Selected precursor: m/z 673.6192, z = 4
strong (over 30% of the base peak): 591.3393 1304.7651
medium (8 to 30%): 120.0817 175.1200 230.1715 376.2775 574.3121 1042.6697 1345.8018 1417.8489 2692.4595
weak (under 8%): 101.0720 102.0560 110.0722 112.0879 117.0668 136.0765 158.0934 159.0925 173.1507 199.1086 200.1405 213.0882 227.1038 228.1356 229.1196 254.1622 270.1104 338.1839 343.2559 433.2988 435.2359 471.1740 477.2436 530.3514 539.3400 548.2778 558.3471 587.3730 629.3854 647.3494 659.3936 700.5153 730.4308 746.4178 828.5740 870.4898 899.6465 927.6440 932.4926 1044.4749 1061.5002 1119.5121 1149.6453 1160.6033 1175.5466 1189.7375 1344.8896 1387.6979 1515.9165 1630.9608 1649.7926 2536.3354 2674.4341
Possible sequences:
- (+229.16)-LK(+229.16)AGVDFDLVNPEEDPRYR 99%
Modified residues: a TMT 6/10/11-plex tag on the N-terminus and a TMT 6/10/11-plex tag on K2 | Elemental formula: C115[13C]8H193N29[15N]2O36 | Precursor error: +1.6 ppm | Intensity explained: 71% | Bonds covered: 13 of 18 | From protein: Malic enzyme (NADP) (maeB, Q0KCX7) | Residues: 505-523 | Residues the ladder does not order: A3-G4, P12-D15, P16-R17
What each peak is:
102.0560	imm. E
112.0879	imm. R-17
120.0817	imm. F
136.0765	imm. Y
158.0934	y_1-17
175.1200	y_1
199.1086	int. PE-28
213.0882	int. DP
227.1038	int. PE
228.1356	int. AGV
229.1196	int. DL
230.1715	cleaved tag
254.1622	int. PR
338.1839	y_2
343.2559	b_1
471.1740	int. PEED
574.3121	y_4-17
591.3393	y_4
700.5153	b_2
828.5740	b_4
899.6465	a_5
927.6440	b_5
1042.6697	b_6
1044.4749	y_8-17
1061.5002	y_8
1175.5466	y_9
1189.7375	b_7
1304.7651	b_8
1387.6979	y_11
1417.8489	b_9
1630.9608	b_11
1649.7926	y_13

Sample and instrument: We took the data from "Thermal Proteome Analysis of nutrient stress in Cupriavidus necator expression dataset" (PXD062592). In terms of species, the sample is from Cupriavidus necator H16. Recorded for this sample: strain: H16; material: cells. enzyme=trypsin. Tandem mass spectra were obtained on Q Exactive. The peak lists were processed by MaxQuant, which moves fragments of known charge to their 1+ m/z.